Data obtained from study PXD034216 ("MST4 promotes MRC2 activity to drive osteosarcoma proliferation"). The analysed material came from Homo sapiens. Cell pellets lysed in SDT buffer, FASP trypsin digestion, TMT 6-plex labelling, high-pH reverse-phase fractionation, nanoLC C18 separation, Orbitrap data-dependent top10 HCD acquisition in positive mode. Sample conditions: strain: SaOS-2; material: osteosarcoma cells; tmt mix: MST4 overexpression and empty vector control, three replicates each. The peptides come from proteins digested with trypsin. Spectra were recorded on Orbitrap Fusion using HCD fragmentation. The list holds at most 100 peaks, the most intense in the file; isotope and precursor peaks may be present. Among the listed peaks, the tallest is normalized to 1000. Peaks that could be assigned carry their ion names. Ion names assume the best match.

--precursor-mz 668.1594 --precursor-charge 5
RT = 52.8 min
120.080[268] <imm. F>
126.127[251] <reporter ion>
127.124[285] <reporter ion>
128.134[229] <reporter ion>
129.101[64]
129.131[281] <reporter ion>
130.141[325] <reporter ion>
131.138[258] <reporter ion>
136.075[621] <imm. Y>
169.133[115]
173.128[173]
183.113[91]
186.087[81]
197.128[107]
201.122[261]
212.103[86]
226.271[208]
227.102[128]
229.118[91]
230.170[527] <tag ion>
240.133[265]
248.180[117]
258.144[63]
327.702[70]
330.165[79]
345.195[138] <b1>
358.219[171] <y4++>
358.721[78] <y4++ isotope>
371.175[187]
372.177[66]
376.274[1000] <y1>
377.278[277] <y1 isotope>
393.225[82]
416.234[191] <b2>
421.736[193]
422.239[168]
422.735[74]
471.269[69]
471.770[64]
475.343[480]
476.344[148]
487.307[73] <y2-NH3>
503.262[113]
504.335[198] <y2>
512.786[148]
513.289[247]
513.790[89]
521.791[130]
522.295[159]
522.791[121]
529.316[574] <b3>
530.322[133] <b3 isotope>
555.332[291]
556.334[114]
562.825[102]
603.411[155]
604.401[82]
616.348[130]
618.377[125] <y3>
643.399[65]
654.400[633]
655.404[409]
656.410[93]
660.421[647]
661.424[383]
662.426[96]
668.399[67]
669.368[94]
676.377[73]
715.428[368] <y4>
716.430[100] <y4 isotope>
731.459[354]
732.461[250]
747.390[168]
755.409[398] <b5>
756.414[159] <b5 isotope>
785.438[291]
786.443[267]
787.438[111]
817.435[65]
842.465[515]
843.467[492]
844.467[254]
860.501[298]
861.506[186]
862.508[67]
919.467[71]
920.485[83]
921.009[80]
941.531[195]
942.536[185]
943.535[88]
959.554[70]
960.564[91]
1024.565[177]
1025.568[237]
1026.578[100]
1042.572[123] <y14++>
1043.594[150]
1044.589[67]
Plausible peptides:
* (+229.16)-DALPEYSTFDVNMK(+229.16)PVVQEPNQK(+229.16), probability 0.90
Modifications: a TMT 6/10/11-plex tag on the N-terminus, a TMT 6/10/11-plex tag on K14 and a TMT 6/10/11-plex tag on K23; Formula: C141[13C]12H241N32[15N]3O45S; Calculated mass: 3335.7680 Da; Matched intensity: 36%; Source protein: Large ribosomal subunit protein bL19m (MRPL19, P49406); Species: Homo sapiens; Observed mass: 3335.761 Da; Order not shown by the fragments: P4-E5, Y6-F9, D10-E19